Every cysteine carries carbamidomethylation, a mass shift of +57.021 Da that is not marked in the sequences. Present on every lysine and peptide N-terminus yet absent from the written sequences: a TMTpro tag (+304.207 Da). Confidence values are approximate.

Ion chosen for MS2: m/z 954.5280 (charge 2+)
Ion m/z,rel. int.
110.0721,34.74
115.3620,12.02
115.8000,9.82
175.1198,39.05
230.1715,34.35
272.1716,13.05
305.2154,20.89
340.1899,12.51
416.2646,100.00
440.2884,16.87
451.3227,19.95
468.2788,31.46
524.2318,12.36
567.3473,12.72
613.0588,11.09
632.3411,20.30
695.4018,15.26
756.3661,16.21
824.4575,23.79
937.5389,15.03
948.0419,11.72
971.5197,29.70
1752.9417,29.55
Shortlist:
- YVQELPLETDGALR (0.99)
Formula: C79[13C]7H139N19[15N]2O27; Calculated monoisotopic mass: 1907.0325 Da; Matched intensity: 62%; Bonds covered: 8 of 13; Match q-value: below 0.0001; From protein: von Willebrand factor A domain-containing protein 5A (Vwa5a, Q99KC8); Protein positions: 129-142; Residues whose order the peaks leave open: P6-E8, T9-D10, G11-L13
Assignments: 175.1198: y1; 416.2646: y4; 632.3411: y6; 971.5197: y9; 468.2788: b1; 567.3473: b2; 695.4018: b3; 824.4575: b4; 937.5389: b5; 440.2884: a1; 340.1899: internal ELP; 305.2154: intact tag

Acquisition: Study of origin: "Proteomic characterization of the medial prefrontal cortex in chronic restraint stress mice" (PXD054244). This sample is of Mus musculus origin. Recorded for this sample: material: medial prefrontal cortex. Protease: trypsin. Source instrument: Orbitrap Fusion Lumos.